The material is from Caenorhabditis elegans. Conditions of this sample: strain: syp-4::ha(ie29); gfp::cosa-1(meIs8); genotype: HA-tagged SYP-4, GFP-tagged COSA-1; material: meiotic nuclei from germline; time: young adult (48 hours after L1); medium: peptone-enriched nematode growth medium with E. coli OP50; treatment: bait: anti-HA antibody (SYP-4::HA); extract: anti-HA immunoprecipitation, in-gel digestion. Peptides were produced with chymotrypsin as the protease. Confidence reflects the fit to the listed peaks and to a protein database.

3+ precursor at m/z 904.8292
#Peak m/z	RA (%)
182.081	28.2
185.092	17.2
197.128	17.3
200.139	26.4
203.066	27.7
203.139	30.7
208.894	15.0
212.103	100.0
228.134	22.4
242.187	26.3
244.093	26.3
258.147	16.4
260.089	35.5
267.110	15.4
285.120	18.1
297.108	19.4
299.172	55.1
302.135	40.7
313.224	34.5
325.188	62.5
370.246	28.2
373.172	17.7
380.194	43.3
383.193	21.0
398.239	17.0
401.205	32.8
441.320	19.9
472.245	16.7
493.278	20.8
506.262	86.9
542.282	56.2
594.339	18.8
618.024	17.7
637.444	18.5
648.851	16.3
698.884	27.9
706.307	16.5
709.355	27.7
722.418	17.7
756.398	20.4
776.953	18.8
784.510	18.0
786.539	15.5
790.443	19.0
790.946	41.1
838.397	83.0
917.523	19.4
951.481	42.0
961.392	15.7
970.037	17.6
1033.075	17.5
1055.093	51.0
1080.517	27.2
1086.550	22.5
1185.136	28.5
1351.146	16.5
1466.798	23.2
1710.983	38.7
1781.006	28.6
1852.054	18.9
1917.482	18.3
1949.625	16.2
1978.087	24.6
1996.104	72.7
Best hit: AKLKPVFQKDGLVNAGNASGISDGAAAL [fairly confident]
Modifications: none | Theoretical neutral mass: 2711.4606 Da | Precursor mass error: +1.9 ppm | Matched intensity: 27% | Backbone bonds with an ion: 11 of 27 | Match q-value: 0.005 | Observed mass: 2711.466 Da | Order not fixed by the main ion series: A1-K2, P5-V6, Q8-N17, S22-A26, A27-L28
Fragment matches: 200.139 b2, 203.139 y2, 244.093 internal DGA, 258.147 internal SGI, 260.089 internal SDG, 313.224 b3, 373.172 internal GISD, 398.239 internal LVNA, 441.320 b4, 637.444 b6, 756.398 y9-H2O, 784.510 b7, 917.523 b18-H2O^2, 970.037 b19^2, 1055.093 b21^2, 1781.006 b17, 1852.054 b18, 1978.087 b20-H2O, 1996.104 b20